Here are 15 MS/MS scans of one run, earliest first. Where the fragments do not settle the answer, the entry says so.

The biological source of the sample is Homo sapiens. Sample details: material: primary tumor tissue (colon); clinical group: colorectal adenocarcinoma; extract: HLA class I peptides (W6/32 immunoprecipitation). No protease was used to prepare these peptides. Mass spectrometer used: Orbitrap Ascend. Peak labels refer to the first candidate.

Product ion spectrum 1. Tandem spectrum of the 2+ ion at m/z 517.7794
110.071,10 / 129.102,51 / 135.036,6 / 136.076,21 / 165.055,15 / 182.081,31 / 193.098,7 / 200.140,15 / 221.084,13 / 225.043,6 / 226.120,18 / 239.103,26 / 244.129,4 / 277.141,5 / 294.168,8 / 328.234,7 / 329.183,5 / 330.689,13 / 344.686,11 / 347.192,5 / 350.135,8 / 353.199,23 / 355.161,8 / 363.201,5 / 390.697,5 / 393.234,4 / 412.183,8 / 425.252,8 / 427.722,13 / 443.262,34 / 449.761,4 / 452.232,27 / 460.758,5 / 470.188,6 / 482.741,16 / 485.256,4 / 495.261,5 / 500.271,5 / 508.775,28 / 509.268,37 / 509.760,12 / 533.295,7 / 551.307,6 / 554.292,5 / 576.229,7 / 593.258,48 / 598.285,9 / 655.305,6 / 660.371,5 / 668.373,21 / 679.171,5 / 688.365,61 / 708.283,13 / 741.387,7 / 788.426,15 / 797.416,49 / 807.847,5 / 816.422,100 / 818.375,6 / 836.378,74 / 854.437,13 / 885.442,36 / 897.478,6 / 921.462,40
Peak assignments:
816.422: b7
688.365: b6
509.268: prec-17(2+)
885.442: b8-18
508.775: prec-18(2+)
452.232: b8(2+)
788.426: a7
344.686: b6(2+)
110.071: imm(H)
294.168: b2
533.295: b5-18
741.387: y7
551.307: b5
329.183: y3-18
347.192: y3
660.371: a6
277.141: b2-17
393.234: b3
Candidate: HRVGTHQSL, probability 0.99
Chemical formula: C43H71N17O13; Calculated monoisotopic mass: 1033.5417 Da; Order not fixed by the main ion series: H1-R2, G4-T5
Another precursor seems to contribute: AKKDPQEGY [z=2] - y1 182.081, b2 200.140, y2 239.103, b3 328.234, b4 443.262, y5 593.258, b6 668.373, y6 708.283, b7 797.416, y7 836.378, b8 854.437

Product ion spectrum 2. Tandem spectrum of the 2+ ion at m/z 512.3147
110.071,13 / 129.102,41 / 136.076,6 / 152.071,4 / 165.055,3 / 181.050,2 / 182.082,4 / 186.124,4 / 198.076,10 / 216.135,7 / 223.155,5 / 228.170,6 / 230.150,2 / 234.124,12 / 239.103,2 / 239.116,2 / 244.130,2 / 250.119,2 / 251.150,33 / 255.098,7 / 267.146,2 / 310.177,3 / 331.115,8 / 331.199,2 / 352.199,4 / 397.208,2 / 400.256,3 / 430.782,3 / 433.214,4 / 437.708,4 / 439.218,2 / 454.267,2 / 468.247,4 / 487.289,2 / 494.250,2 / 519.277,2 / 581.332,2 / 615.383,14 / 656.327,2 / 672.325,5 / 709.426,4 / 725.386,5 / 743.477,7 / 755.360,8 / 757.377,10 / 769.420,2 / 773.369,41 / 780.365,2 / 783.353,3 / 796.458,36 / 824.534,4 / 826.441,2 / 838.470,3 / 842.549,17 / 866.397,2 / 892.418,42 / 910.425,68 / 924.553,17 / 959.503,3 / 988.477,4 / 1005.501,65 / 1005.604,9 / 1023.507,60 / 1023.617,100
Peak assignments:
1023.617: prec
796.458: y7
924.553: y8
842.549: b8
136.076: imm(Y)
228.170: b2
824.534: b8-18
182.082: y1
709.426: y6
468.247: y4
310.177: y2
397.208: y3
581.332: y5
454.267: y8-17(2+)
Candidate: VKSKIASKY, probability 0.90
Chemical formula: C47H82N12O13; Calculated monoisotopic mass: 1022.6124 Da; Source protein: Exocyst complex component 5 (EXOC5, O00471); Order not fixed by the main ion series: none

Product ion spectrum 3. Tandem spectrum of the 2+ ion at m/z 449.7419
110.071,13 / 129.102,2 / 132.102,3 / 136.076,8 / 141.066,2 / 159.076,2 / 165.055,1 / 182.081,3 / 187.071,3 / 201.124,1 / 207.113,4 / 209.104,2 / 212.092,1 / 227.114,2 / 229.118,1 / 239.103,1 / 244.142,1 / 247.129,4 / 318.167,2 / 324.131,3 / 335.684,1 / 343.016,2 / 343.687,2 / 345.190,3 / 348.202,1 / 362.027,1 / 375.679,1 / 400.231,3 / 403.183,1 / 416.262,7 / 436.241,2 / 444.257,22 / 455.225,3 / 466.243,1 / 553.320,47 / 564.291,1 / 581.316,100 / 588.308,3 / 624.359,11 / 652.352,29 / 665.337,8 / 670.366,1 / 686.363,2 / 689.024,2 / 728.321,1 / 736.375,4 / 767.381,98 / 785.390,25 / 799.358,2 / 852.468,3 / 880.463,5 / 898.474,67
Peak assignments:
581.316: b5
767.381: b7
898.474: prec
553.320: a5
652.352: b6
444.257: b4
110.071: imm(H)
624.359: a6
416.262: a4
247.129: y2
132.102: y1
345.190: b3
187.071: internal-AD
324.131: internal-HAD
455.225: y4
159.076: internal-AD-28
227.114: b2-17
209.104: internal-HA
318.167: y3
201.124: internal-TV
229.118: y2-18
244.142: b2
564.291: b5-17
375.679: b7-17(2+)
Candidate: SRTVHADL, probability 0.99
Chemical formula: C37H63N13O13; Calculated monoisotopic mass: 897.4668 Da; Source protein: DCN1-like protein 5 (DCUN1D5, Q9BTE7); Order not fixed by the main ion series: S1-R2

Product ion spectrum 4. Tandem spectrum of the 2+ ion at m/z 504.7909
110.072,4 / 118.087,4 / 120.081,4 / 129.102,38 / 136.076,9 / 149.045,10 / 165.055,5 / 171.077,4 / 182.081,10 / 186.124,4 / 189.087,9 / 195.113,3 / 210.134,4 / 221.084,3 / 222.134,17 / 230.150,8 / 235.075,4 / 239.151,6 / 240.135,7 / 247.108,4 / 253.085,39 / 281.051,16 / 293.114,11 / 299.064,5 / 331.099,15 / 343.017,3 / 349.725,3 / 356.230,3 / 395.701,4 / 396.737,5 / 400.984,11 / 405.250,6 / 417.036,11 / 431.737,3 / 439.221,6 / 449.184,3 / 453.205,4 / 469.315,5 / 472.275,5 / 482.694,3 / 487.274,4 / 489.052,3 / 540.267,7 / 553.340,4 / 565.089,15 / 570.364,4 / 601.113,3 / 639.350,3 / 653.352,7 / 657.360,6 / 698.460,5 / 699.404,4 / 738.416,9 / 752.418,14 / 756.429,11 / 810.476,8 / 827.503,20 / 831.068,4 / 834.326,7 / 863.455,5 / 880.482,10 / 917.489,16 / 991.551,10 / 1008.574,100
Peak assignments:
1008.574: prec
827.503: b7
752.418: y6
293.114: y2-18
182.081: y1
880.482: y7
136.076: imm(Y)
810.476: b7-17
240.135: b2-17
653.352: y5
540.267: y4
405.250: b7-18(2+)
239.151: b2-18
439.221: y3
698.460: b6
863.455: y7-17
469.315: b4
472.275: internal-ITKE
570.364: b5
553.340: b5-17
356.230: b3
431.737: y7-18(2+)
Candidate: KQVITKEY, probability 0.99
Chemical formula: C46H77N11O14; Calculated monoisotopic mass: 1007.5651 Da; Source protein: Vacuolar protein sorting-associated protein 45 (VPS45, Q9NRW7); Order not fixed by the main ion series: none

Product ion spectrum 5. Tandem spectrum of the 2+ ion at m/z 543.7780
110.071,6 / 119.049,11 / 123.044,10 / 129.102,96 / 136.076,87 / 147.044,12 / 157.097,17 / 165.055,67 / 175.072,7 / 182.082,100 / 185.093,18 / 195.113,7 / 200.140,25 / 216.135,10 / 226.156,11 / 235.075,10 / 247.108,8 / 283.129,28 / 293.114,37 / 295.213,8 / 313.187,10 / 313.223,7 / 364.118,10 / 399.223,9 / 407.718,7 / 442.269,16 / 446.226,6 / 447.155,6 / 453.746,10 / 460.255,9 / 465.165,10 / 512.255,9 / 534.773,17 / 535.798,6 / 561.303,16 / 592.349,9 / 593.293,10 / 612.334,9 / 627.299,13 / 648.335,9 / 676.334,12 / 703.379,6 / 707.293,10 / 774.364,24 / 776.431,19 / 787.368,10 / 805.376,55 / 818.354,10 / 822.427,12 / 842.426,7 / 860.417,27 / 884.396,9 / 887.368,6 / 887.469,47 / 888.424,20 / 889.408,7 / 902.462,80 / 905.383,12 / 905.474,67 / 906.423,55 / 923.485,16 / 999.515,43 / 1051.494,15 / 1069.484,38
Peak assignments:
182.082: y1
136.076: imm(Y)
902.462: y7
905.474: b8
887.469: b8-18
999.515: y8
293.114: y2-18
774.364: y6
776.431: b7
185.093: b2
534.773: prec-18(2+)
157.097: a2
561.303: b5
627.299: y5
226.156: internal-PK
313.187: b3
216.135: internal-SK
460.255: b4
648.335: b6
446.226: internal-TSKE
Candidate: SPKFTSKEY, probability 0.99
Chemical formula: C50H75N11O16; Calculated monoisotopic mass: 1085.5393 Da; Source protein: Protocadherin Fat 1 (FAT1, Q14517); Order not fixed by the main ion series: none

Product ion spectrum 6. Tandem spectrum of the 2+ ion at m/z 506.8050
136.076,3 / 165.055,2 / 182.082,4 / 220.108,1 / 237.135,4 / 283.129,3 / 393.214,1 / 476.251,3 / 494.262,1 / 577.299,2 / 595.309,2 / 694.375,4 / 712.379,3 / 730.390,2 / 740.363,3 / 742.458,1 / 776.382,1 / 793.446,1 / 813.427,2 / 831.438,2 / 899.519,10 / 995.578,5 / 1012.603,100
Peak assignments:
1012.603: prec
694.375: b6-17
595.309: b5-17
793.446: b7-17
220.108: b4-17(2+)
742.458: y7
Candidate: NRANRVVAI, probability 0.60; else none of these, probability 0.40

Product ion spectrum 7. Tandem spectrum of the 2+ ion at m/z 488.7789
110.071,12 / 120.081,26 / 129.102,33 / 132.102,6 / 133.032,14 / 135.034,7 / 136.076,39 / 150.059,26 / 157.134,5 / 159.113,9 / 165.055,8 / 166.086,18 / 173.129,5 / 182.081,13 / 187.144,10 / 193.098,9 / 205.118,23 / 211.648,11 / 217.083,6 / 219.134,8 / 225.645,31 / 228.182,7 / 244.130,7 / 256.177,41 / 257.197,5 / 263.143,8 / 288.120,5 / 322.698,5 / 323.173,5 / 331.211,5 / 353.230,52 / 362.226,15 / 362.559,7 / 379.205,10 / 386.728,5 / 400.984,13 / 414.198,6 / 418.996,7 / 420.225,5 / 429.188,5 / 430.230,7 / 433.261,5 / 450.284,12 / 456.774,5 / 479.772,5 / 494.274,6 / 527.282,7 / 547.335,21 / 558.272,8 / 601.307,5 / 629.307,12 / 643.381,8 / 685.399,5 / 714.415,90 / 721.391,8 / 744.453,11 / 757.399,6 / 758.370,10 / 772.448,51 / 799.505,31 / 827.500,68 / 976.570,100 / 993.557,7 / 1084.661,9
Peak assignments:
714.415: b7
827.500: b8
799.505: a8
150.059: y1
643.381: b6
263.143: y2
288.120: internal-TDA
479.772: prec-18(2+)
257.197: b2
Candidate: KKAVTDAIM, probability 0.85; else none of these, probability 0.15
Chemical formula: C42H77N11O13S; Calculated monoisotopic mass: 975.5423 Da; Source protein: E3 ubiquitin-protein ligase synoviolin (SYVN1, Q86TM6); Order not fixed by the main ion series: A3-D6
Another precursor seems to contribute: RVPPPPQSV [z=2] - y2 205.118, b2 256.177, b3 353.230, y4 430.230, b4 450.284, y5 527.282, b5 547.335, y7 721.391, b7 772.448

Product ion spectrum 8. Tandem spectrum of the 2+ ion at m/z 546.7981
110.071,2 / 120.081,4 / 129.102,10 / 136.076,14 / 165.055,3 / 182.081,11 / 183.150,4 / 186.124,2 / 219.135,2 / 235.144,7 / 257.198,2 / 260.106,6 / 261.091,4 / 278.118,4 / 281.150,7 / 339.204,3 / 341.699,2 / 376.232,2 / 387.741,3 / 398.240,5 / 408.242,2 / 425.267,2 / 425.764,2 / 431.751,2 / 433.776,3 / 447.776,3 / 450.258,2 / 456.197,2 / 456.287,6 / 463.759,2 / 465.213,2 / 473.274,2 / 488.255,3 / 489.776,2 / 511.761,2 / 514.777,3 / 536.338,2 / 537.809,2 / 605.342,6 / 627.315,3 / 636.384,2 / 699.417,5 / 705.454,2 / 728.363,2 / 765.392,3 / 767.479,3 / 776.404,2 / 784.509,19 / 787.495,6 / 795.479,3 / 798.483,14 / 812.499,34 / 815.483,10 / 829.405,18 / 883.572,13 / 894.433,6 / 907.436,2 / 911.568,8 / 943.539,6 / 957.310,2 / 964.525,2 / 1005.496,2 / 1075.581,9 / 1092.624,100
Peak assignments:
136.076: imm(Y)
815.483: b7
943.539: b8
605.342: b5
260.106: y2-18
261.091: y2-17
278.118: y2
488.255: y4
408.242: b7(2+)
257.198: b2
463.759: b8-17(2+)
Candidate: KKYGQPIQM, probability 0.90
Chemical formula: C49H81N13O13S; Calculated monoisotopic mass: 1091.5798 Da; Source protein: Heat shock 70 kDa protein 4L (HSPA4L, O95757); Order not fixed by the main ion series: Y3-Q5, P6-I7

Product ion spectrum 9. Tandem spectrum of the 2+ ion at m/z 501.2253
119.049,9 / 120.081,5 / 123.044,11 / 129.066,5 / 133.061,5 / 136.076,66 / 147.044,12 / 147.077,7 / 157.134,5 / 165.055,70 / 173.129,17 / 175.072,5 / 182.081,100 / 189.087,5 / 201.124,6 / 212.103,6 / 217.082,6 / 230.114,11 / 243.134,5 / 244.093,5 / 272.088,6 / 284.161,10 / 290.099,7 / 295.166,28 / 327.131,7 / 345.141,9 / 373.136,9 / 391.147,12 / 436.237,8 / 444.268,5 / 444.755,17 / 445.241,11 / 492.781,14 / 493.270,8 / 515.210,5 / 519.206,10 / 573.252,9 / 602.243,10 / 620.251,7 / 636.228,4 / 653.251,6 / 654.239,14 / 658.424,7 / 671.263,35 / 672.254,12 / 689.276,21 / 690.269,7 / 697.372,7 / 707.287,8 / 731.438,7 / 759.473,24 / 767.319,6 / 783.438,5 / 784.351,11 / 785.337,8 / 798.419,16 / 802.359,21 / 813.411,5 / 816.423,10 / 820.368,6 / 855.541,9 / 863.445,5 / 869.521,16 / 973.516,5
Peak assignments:
182.081: y1
136.076: imm(Y)
295.166: y2
802.359: b8-18
689.276: b7-18
391.147: b4
519.206: b5
602.243: b6-18
345.141: internal-DTQ
373.136: b4-18
707.287: b7
290.099: b3
327.131: internal-DTQ-18
620.251: b6
147.077: a2
820.368: b8
272.088: b3-18
175.072: b2
Candidate: SSDTQTSLY, probability 0.99
Chemical formula: C41H64N10O19; Calculated monoisotopic mass: 1000.4349 Da; Source protein: Hydroxymethylglutaryl-CoA synthase, mitochondrial (HMGCS2, P54868); Order not fixed by the main ion series: none

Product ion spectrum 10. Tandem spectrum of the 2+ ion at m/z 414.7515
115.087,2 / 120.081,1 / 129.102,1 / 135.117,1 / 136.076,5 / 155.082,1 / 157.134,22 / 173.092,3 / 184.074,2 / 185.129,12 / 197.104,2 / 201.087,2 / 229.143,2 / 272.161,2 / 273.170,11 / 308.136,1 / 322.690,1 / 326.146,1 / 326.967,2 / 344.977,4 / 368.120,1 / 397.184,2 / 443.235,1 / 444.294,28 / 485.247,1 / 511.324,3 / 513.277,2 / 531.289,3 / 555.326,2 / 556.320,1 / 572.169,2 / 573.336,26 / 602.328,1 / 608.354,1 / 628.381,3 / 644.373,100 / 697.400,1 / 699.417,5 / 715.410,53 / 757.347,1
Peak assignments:
644.373: y6
715.410: y7
444.294: y4
573.336: y5
157.134: a2
185.129: b2
173.092: internal-AE-28
555.326: y5-18
201.087: internal-AE
322.690: y6(2+)
697.400: b7
Candidate: LAAEGRVL, probability 0.98
Chemical formula: C36H65N11O11; Calculated monoisotopic mass: 827.4865 Da; Source protein: E3 ubiquitin-protein ligase MIB2 (MIB2, Q96AX9); Order not fixed by the main ion series: G5-V7

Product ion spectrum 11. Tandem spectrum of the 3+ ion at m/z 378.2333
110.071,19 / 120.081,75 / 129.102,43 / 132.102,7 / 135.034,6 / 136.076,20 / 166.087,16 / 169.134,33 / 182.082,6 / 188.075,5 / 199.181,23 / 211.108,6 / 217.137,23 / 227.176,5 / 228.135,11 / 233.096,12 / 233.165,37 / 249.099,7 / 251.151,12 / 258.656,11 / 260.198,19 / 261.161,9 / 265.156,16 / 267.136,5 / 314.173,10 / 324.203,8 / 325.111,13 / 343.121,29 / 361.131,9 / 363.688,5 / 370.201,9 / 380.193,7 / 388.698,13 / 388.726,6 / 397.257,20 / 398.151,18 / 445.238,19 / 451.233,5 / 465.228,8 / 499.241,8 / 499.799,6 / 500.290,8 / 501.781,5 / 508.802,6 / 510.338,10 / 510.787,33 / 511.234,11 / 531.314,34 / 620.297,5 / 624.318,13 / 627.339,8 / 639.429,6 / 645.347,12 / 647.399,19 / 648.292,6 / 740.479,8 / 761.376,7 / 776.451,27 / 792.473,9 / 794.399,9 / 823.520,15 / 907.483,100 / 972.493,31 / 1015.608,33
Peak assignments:
776.451: b6
136.076: imm(Y)
260.198: y2
647.399: b5
324.203: b5(2+)
132.102: y1
388.726: b6(2+)
Candidate: KRKAYEPKL, probability 0.90
Chemical formula: C52H89N15O13; Calculated monoisotopic mass: 1131.6764 Da; Source protein: Nipped-B-like protein (NIPBL, Q6KC79); Order not fixed by the main ion series: K1-Y5
Another precursor seems to contribute: ILMEHIHKL [z=3] - b2 227.176, y3 397.257, y4 510.338, b5 624.318, y7 907.483

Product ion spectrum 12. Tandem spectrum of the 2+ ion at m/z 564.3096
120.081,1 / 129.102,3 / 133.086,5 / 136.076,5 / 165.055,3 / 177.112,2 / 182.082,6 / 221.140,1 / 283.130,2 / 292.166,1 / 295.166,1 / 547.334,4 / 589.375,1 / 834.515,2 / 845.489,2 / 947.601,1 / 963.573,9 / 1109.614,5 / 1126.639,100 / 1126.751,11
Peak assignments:
182.082: y1
136.076: imm(Y)
283.130: y2
845.489: b7
292.166: b2
589.375: b5
Candidate: YKIAIQQTY, probability 0.90
Chemical formula: C53H82N12O15; Calculated monoisotopic mass: 1126.6023 Da; Source protein: Fanconi anemia group J protein (BRIP1, Q9BX63); Order not fixed by the main ion series: Y1-K2, I3-I5

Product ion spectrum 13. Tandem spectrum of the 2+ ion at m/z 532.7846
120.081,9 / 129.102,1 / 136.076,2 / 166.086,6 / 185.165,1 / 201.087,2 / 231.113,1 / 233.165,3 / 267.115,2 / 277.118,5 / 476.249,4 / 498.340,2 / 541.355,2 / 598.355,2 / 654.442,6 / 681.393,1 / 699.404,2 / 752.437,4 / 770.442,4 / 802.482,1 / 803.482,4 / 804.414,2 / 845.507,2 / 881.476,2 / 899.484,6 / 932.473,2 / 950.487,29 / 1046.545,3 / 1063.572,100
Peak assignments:
120.081: imm(F)
166.086: y1
899.484: b9
277.118: y2-18
752.437: b8-18
770.442: b8
598.355: b6
881.476: b9-18
699.404: b7
681.393: b7-18
Candidate: GKIEGLTAEF, probability 0.90
Chemical formula: C48H77N11O16; Calculated monoisotopic mass: 1063.5550 Da; Source protein: Acidic leucine-rich nuclear phosphoprotein 32 family member B (ANP32B, Q92688); Order not fixed by the main ion series: G1-L6

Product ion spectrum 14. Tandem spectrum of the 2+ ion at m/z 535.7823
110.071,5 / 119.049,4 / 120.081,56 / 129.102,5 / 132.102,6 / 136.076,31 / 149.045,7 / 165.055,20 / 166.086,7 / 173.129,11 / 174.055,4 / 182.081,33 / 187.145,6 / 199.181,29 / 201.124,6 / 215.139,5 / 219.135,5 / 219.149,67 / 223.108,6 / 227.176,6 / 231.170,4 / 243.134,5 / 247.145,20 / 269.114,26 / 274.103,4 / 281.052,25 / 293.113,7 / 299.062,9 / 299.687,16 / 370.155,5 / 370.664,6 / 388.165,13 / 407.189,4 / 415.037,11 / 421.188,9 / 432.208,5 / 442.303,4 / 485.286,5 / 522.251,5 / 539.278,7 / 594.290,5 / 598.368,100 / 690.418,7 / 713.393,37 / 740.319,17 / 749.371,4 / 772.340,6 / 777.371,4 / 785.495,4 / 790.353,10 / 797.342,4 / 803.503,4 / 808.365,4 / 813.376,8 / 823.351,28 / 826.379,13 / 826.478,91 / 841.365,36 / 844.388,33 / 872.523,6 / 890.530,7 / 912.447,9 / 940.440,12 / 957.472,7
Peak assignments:
844.388: y7
199.181: a2
826.379: y7-18
388.165: y3
957.472: y8
227.176: b2
370.155: y3-18
110.071: imm(H)
Candidate: LLDEVLHTM, probability 0.90
Chemical formula: C47H79N11O15S; Calculated monoisotopic mass: 1069.5478 Da; Source protein: Mothers against decapentaplegic homolog 4 (SMAD4, Q13485); Order not fixed by the main ion series: D3-L6, H7-M9

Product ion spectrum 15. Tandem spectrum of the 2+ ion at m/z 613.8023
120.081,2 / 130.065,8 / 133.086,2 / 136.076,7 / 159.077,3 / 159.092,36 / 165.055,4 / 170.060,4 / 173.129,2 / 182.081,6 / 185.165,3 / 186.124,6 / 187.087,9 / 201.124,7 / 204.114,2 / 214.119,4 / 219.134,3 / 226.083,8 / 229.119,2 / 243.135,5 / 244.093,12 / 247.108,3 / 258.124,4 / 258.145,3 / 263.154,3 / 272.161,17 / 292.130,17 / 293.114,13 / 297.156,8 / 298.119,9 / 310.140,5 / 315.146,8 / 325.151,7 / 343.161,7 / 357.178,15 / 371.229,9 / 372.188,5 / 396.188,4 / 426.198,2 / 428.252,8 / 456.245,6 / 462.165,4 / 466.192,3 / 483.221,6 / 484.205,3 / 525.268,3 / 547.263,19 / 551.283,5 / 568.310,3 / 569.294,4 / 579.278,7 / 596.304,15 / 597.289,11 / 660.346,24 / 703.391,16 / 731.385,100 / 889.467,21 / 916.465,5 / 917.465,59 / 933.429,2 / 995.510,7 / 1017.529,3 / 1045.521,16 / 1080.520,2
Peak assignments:
731.385: b6
917.465: b7
159.092: imm(W)
660.346: b5
889.467: a7
547.263: b4
292.130: y2-18
703.391: a6
1045.521: b8
293.114: y2-17
315.146: internal-WQ
136.076: imm(Y)
201.124: internal-DL-28
182.081: y1
310.140: y2
258.124: internal-AW
1017.529: a8
120.081: imm(F)
229.119: internal-DL
Candidate: RQFDLAWQY, probability 0.99
Chemical formula: C58H79N15O15; Calculated monoisotopic mass: 1225.5880 Da; Source protein: DNA polymerase delta subunit 4 (POLD4, Q9HCU8); Order not fixed by the main ion series: R1-D4